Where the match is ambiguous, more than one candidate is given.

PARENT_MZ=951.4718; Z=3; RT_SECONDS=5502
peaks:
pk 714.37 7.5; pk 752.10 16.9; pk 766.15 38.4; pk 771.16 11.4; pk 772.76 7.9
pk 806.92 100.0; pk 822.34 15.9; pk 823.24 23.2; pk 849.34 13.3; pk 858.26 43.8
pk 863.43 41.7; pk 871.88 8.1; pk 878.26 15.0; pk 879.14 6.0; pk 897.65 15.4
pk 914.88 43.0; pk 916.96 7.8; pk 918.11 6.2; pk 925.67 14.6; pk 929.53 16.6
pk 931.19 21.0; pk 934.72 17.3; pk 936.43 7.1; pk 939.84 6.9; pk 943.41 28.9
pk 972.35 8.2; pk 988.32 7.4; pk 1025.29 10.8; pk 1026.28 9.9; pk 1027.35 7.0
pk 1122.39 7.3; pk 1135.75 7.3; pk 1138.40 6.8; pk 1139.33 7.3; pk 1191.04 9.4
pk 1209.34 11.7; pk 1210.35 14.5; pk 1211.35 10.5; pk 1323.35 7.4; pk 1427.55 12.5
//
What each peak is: [(766.15, "b12^2+"), (822.34, "b13^2+"), (823.24, "y14-H2O^2+"), (849.34, "b14-NH3^2+ or b14-H2O^2+"), (858.26, "b14^2+"), (878.26, "y7"), (879.14, "y7 iso1"), (914.88, "b15^2+"), (988.32, "b16^2+"), (1025.29, "y8"), (1138.40, "y9"), (1209.34, "y10")]
Sequences that fit: {"[+229.1629]-EDLC[+57.0215]SINGAFGHLAIFNSC[+57.0215]LQTR": 0.60}
Observed mass: 2851.394 Da

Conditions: In terms of species, the sample is from Mus musculus. Digested with trypsin. The experiment used CID for fragmentation. The fragment scans are low resolution (about ±0.5 m/z).